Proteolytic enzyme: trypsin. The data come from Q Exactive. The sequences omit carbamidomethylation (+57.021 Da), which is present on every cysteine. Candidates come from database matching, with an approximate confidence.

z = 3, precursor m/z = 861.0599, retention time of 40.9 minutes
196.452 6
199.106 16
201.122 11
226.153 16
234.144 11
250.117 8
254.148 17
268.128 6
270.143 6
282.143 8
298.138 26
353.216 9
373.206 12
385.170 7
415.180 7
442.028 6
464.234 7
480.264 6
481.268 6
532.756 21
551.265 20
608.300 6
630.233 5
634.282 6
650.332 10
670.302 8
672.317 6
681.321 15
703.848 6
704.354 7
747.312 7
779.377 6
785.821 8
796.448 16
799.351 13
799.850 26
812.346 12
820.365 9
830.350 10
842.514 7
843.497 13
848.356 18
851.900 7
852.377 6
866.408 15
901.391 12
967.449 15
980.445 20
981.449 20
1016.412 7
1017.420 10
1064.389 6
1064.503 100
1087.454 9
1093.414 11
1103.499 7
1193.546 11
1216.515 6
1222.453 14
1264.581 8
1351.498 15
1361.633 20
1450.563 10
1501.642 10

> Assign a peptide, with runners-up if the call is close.
1. VTTDSNETPTSSPAEPTSEVSTESK, high, 99%

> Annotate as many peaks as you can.
234.144 y2
464.234 y4
551.265 y5
650.332 y6
779.377 y7
866.408 y8
967.449 y9
1064.503 y10
532.756 y10++
1193.546 y11
1264.581 y12
1361.633 y13
681.321 y13++
201.122 b2
747.312 b7
848.356 b8
672.317 y13-H2O++
830.350 b8-H2O
820.365 a8
298.138 int PAE
385.170 int SPAE
415.180 int EPTS

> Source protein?
Protein FAM83H-like (fam83ha, A0A671XJY7), residues 1338 to 1362.

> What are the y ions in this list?
y2, y4, y5, y6, y7, y8, y9, y10, y11, y12 and y13.

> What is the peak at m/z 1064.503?
The ion at m/z 1064.503 is y10, corresponding to the last 10 residues (PTSEVSTESK), charge 1+.